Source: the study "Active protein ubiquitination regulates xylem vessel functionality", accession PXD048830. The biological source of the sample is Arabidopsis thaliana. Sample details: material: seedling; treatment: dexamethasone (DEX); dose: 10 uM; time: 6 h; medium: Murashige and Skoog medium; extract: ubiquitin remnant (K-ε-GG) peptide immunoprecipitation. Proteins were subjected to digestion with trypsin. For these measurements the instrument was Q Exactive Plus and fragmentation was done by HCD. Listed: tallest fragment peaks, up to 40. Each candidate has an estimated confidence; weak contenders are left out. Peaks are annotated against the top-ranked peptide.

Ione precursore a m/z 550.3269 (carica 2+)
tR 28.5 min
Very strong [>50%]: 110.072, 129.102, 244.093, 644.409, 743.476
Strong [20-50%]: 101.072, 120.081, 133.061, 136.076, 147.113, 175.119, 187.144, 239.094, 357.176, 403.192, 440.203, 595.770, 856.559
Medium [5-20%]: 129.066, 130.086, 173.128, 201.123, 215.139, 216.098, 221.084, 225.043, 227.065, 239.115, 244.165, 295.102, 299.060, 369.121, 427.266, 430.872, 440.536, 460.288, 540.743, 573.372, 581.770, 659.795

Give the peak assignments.
147.11 is y1; 460.29 is y3; 573.37 is y4; 644.41 is y5; 743.48 is y6; 856.56 is y7; 244.09 is b2; 357.18 is b3; 129.10 is y1-H2O; 130.09 is y1-NH3; 201.12 is y2-NH3; 227.07 is b2-NH3; 216.10 is a2; 427.27 is ALK(+114.04) internal; 101.07 is imm(Q)

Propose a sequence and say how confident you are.
1) DQLVALK(+114.04)AK (almost certain)

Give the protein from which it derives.
Shikimate O-hydroxycinnamoyltransferase (HST, Q9FI78), residues 233 to 241 (other genes whose proteins hold it: 4).